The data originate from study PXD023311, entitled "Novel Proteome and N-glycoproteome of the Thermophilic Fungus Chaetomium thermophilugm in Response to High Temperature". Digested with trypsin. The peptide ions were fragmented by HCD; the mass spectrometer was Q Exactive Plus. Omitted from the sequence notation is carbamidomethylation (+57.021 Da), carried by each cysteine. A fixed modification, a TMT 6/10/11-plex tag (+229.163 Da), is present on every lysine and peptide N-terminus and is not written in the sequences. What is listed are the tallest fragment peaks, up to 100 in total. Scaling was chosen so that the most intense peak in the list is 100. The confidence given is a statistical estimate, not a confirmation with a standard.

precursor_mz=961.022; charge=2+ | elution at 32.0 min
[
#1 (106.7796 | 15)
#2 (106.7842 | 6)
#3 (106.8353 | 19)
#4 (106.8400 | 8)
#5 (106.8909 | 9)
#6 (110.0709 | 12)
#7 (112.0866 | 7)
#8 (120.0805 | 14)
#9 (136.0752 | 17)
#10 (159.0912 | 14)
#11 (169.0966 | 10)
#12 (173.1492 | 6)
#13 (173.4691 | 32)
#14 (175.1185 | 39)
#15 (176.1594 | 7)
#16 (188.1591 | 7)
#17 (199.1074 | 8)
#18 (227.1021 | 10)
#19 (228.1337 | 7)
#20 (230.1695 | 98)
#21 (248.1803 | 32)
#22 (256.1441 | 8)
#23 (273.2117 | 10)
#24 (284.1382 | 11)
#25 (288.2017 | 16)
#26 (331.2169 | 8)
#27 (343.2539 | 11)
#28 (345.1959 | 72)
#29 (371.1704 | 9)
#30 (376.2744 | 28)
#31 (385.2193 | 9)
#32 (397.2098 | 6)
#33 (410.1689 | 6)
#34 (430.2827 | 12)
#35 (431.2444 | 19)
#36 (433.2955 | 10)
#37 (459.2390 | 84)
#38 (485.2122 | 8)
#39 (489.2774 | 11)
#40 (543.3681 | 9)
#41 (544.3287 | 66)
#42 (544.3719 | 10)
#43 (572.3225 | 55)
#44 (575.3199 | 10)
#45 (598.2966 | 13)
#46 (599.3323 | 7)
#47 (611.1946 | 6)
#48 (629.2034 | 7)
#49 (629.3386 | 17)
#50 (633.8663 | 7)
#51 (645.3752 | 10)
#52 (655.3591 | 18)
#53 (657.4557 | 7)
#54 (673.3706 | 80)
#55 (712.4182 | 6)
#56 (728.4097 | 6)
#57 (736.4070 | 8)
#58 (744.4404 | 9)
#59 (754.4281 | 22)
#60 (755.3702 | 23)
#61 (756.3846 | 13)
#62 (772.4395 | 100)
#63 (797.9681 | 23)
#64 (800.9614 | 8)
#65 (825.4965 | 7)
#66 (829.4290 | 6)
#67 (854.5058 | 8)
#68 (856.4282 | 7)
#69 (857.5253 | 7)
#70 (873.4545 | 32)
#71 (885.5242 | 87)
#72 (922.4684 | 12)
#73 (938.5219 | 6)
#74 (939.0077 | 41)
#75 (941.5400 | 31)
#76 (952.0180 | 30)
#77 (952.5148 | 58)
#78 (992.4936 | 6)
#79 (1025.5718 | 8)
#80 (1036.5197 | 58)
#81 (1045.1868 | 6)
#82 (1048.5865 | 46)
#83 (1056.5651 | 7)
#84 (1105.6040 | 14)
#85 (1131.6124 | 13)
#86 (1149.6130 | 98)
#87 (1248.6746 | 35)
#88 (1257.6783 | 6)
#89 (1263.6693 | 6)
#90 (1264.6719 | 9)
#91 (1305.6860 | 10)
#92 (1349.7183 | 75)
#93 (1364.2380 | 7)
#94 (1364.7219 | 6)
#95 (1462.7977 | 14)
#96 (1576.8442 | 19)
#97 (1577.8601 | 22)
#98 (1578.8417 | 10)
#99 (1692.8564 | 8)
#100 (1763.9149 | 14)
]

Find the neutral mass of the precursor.
The value is 1920.029 Da, the product of (m/z − 1.00728) and 2.

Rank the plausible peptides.
* DNITVIYTPWSNLR, 99%

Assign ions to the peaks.
immonium R-17	112.0866
immonium Y	136.0752
immonium W	159.0912
y1	175.1185
int. TP	199.1074
int. NI	228.1337
whole tag	230.1695
int. PW-28	256.1441
int. PW	284.1382
y2	288.2017
b1	345.1959
int. PWS	371.1704
y3-17	385.2193
a2	431.2444
b2	459.2390
int. PWSN	485.2122
y4	489.2774
a3	544.3287
b3	572.3225
int. PWSNL	598.2966
a4	645.3752
b4-18	655.3591
b4	673.3706
a5	744.4404
b5-18	754.4281
b5	772.4395
y7-17	856.4282
a6	857.5253
y7	873.4545
b6	885.5242
prec-18^2+	952.0180
prec-17^2+	952.5148
y8	1036.5197
b7	1048.5865
b8-18	1131.6124
y10	1248.6746
y11	1349.7183
y12	1462.7977
y13	1576.8442
y13 isotope	1577.8601